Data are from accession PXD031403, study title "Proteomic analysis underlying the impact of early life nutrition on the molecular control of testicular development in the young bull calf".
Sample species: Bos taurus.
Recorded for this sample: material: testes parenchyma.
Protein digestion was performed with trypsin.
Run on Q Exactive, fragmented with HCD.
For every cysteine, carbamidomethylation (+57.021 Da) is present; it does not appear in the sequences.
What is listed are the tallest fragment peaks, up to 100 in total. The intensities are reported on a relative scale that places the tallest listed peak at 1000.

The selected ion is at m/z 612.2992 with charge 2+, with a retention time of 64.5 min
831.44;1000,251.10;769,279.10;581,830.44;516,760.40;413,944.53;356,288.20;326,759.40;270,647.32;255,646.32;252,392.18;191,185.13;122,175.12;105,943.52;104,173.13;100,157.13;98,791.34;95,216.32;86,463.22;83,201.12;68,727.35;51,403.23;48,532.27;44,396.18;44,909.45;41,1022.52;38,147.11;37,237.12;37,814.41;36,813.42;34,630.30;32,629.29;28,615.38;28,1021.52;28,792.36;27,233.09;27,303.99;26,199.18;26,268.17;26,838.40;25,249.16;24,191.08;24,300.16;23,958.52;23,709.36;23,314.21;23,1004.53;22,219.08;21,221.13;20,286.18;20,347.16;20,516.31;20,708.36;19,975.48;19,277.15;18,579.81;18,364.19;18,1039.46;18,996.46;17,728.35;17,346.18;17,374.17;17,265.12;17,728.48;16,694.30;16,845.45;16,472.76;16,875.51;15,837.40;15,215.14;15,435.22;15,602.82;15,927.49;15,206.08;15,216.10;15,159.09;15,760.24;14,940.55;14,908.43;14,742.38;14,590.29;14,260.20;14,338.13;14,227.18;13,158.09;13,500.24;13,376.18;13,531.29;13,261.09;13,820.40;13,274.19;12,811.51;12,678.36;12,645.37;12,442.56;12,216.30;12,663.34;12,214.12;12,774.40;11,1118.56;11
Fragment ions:
- a2, 157.13
- y1-NH3, 158.09
- imm W, 159.09
- y1, 175.12
- b2, 185.13
- b3-H2O, 268.17
- b3, 286.18
- y6(2+), 396.18
- y5-CH4SO, 630.30
- y5, 694.30
- y6-CH4SO, 727.35
- y8, 1039.46
Putative peptide: IATFPGM[Oxidation]WER, very likely
Mods: oxidation on M7
Elemental formula: C56H82N14O15S
Theoretical neutral mass: 1222.5805 Da
Matched intensity: 8%
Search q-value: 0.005
Likely also present: DYLALNEDLR (2+, m/z 611.31): b2 279.10, y2 288.20, b3 392.18, y3 403.23, b4 463.22, y4 532.27, y5 646.32, y6 759.40, y7 830.44, y8 943.52